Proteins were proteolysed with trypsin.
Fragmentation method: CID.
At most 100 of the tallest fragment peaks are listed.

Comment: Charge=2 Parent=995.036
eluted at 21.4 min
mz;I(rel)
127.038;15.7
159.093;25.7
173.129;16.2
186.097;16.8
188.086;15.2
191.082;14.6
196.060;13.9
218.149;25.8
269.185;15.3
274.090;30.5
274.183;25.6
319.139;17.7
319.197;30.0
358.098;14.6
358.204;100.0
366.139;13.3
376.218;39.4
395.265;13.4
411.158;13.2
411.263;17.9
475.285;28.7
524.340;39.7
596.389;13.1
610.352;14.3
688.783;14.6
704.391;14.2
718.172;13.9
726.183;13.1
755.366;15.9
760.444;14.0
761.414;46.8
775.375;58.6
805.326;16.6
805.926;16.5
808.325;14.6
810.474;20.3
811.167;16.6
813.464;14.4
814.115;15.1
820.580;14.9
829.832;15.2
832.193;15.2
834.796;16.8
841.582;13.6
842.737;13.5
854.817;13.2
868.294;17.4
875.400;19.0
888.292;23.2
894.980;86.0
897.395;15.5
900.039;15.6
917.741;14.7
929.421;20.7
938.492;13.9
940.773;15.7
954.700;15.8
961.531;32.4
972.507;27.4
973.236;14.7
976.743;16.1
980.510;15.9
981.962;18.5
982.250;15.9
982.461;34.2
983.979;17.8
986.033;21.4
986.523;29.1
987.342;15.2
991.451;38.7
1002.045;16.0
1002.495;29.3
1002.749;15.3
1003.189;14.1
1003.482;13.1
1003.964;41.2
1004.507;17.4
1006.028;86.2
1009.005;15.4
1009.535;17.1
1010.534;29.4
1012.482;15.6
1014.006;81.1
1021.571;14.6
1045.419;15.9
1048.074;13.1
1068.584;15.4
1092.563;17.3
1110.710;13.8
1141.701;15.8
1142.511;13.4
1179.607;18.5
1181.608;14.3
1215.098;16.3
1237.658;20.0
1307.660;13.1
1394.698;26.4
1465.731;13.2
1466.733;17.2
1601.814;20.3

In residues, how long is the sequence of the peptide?
It contains 20 residues.

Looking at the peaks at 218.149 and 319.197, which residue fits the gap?
Subtraction gives 101.048, which matches the residue mass of threonine (T) (101.048).

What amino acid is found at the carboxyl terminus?
K, lysine.

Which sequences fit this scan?
  ISPLLASQSMSIGTQVGTAK (confidence 99%)

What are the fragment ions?
a(2): 173.129
y(2): 218.149
y(3): 319.197
y(4)-H2O: 358.204
y(4): 376.218
internal PLLA: 395.265
b(4): 411.263
y(5): 475.285
b(5): 524.340
internal PLLASQ: 610.352
y(7): 704.391
y(8): 761.414
b(8): 810.474
y(18)++: 894.980
y(19)++: 938.492
y(10): 961.531
precursor-H2O++: 986.033
precursor-NH3++: 986.523
b(10)-H2O: 1010.534
y(11): 1092.563
y(12): 1179.607
y(13): 1307.660
y(14): 1394.698
y(15): 1465.731
y(15) 13C: 1466.733

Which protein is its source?
Acrosin-binding protein (ACRBP, A0A9L0R2I4), residues 538 to 557.

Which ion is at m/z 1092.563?
The peak at m/z 1092.563 is y(11): the last 11 residues (MSIGTQVGTAK), charge 1+.